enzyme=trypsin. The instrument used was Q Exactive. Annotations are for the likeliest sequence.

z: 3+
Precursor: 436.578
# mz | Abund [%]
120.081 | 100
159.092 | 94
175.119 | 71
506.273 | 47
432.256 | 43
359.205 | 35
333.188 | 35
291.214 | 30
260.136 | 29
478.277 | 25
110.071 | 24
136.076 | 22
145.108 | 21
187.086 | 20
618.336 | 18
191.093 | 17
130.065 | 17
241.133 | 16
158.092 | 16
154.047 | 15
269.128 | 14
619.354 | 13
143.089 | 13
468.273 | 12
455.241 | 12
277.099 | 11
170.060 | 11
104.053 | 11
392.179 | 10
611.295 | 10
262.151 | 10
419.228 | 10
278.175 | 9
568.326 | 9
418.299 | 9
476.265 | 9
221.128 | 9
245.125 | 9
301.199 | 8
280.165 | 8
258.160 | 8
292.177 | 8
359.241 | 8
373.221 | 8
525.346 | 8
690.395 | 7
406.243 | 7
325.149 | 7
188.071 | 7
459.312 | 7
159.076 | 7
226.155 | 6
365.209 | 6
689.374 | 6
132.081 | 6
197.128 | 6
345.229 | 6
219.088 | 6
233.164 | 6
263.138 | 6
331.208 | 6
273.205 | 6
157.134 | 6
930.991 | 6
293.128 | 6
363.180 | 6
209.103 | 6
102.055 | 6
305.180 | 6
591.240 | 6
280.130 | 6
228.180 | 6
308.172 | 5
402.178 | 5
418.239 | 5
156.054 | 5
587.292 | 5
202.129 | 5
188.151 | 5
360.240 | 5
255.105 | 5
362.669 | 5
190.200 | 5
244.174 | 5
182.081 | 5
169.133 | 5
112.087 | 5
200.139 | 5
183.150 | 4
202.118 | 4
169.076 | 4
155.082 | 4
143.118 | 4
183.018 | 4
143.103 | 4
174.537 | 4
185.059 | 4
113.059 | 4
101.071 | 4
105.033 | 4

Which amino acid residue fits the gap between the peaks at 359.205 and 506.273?
It works out to 147.068, which fits phenylalanine (F) (residue mass 147.068).

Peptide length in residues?
10 residues.

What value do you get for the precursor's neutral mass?
From (m/z − 1.00728) × 3 we get 1306.712 Da.

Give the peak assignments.
175.119 = y_1 +R | 262.151 = y_2 +S | 333.188 = y_3 +A | 432.256 = y_4 +V | 618.336 = y_5 +W | 689.374 = y_6 +A | 260.136 = b_1 +(+144.10)-D | 359.205 = b_2 +V | 506.273 = b_3 +F | 619.354 = b_4 +L | 690.395 = b_5 +A | 158.092 = y_1-17 | 245.125 = y_2-17 | 331.208 = a_2 | 478.277 = a_3 | 159.076 = AS internal | 112.087 = Imm-R-17 | 120.081 = Imm-F | 159.092 = Imm-W | 145.108 = whole tag

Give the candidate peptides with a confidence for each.
(+144.10)-DVFLAWVASR
Chance of being right: 99%

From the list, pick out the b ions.
b1, b2, b3, b4 and b5.

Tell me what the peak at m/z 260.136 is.
You are looking at b_1 at m/z 260.136, which corresponds to the first residue (D), charge 1+.